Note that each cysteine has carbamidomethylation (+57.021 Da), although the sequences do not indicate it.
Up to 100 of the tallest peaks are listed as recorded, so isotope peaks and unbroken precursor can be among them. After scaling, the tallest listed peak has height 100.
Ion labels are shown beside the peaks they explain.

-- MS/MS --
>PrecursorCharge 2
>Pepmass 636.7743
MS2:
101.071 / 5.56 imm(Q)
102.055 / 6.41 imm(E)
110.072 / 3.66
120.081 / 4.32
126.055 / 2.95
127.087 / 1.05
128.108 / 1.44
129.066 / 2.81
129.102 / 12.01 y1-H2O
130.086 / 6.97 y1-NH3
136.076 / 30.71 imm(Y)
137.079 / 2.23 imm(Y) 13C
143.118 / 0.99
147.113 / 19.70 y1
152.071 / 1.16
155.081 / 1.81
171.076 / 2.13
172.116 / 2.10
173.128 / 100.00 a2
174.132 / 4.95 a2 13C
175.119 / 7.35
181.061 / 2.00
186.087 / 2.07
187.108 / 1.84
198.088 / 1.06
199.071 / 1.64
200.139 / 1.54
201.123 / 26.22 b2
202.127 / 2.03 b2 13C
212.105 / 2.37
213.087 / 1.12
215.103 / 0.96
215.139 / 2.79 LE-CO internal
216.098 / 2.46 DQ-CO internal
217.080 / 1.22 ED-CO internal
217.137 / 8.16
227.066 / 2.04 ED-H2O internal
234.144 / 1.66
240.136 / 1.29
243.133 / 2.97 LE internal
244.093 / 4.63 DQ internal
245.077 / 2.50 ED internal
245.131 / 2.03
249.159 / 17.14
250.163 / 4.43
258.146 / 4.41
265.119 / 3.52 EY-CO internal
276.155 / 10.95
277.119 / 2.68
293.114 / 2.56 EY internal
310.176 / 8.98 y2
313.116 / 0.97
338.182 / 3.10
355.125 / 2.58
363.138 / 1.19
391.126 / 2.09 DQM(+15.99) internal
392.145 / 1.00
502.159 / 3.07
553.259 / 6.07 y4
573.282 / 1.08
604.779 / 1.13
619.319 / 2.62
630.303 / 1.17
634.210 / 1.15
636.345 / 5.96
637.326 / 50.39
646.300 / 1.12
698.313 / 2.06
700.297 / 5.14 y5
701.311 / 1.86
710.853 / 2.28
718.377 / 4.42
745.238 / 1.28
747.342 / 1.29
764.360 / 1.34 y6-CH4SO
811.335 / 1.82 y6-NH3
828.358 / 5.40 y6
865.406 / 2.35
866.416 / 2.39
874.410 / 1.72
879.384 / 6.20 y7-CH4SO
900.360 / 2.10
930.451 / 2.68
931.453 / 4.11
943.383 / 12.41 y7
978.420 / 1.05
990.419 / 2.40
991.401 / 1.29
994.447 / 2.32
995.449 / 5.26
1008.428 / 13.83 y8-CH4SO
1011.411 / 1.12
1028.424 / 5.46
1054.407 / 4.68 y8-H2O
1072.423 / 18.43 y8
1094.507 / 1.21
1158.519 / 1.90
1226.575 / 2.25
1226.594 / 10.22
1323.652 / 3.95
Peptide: SLEDQM(+15.99)NEYK 0.99
PTMs: oxidation on M6 | Molecular formula: C52H81N13O22S | Precursor error: +0.1 ppm | Matched intensity: 57% | Bond coverage: 7 of 9 | Protein: Myosin heavy chain 7 (myh7, F1QZW1) | Organism: Danio rerio | Precursor neutral mass: 1271.534 Da

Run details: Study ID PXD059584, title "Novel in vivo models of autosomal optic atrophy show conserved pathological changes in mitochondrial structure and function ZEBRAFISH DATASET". The sample comes from Danio rerio. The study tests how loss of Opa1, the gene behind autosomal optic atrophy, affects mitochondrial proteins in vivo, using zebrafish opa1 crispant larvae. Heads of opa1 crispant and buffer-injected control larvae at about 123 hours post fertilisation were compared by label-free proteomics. Sample details: material: larval heads. The digest was prepared with trypsin. Data acquired on Q Exactive. Note that fragments of known charge are reported as if singly charged.